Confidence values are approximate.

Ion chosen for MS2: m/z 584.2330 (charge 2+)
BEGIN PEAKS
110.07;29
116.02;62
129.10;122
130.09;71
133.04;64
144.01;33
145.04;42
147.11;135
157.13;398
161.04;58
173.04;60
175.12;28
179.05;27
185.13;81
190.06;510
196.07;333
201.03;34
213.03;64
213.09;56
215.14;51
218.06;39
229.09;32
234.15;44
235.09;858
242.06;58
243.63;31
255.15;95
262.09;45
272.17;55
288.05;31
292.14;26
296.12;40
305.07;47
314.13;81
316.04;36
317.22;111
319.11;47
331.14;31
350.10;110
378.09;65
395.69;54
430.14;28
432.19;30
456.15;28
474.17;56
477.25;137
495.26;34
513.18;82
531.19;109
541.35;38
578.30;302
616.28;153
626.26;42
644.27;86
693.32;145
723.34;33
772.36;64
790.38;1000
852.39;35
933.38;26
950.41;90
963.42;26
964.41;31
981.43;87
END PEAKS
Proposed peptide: (+57.02)-C(+57.02)C(+57.02)PDTC(+57.02)GIK
Estimated confidence: 90%
PTMs: carbamidomethylation on the N-terminus, carbamidomethylation on C1, carbamidomethylation on C2 and carbamidomethylation on C6
Formula: C44H74N14O17S3
Precursor error: -0.3 ppm
Explained intensity: 53%
Neutral mass: 1166.451 Da
Stretches of unproven order: G7-I8
Assignments: {"y1-H2O": 129.10, "y1-NH3": 130.09, "imm. C(cam)": 133.04, "y1": 147.11, "a1": 190.06, "int PD": 213.09, "b1": 218.06, "int TC(+57.02)": 262.09, "int PDT-H2O": 296.12, "int PDT": 314.13, "y3": 317.22, "int TC(+57.02)G": 319.11, "int C(+57.02)GI": 331.14, "a2": 350.10, "b2": 378.09, "y7++": 395.69, "int TC(+57.02)GI": 432.19, "int C(+57.02)PDT": 474.17, "y4": 477.25, "int PDTC(+57.02)G": 531.19, "y5": 578.30, "int PDTC(+57.02)GI": 644.27, "y6": 693.32, "y7-H2O": 772.36, "y7": 790.38, "y8-NH3": 933.38, "y8": 950.41}

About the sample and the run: Organism of origin: Homo sapiens. Conditions of this sample: material: sputum. The digest was prepared with trypsin. Instrument: Q Exactive HF.